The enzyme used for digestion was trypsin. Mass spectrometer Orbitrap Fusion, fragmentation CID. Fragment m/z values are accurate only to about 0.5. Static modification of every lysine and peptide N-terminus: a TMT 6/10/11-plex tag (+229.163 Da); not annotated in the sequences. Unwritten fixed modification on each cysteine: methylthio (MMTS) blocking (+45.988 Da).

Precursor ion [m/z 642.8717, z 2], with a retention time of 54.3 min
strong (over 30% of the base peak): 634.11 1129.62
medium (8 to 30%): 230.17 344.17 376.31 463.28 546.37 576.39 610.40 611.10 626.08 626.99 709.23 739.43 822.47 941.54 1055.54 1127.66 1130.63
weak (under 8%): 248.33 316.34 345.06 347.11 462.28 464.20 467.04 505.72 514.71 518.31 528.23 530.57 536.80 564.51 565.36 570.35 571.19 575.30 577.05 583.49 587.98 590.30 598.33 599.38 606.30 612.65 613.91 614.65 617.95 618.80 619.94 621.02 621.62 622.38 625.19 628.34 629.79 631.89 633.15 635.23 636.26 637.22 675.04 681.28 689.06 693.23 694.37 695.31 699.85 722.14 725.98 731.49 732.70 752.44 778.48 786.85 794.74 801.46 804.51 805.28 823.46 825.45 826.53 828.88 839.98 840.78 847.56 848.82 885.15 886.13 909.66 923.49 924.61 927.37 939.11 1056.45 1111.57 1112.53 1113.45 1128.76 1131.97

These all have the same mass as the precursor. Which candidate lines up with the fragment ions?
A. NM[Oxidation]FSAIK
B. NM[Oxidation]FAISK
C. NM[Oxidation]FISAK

Candidate B. How many b and y ions match? 5 for A, 9 for B and 5 for C.

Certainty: fairly confident, 85%
Annotation:
376.31 → y1
576.39 → y3
941.54 → y6
344.17 → b1
709.23 → b4
822.47 → b5
923.49 → y6-H2O
804.51 → b5-H2O
610.40 → a3
463.28 → y2 or a2
634.11 → p-H2O++
823.46 → b5 iso1
924.61 → y6-H2O iso1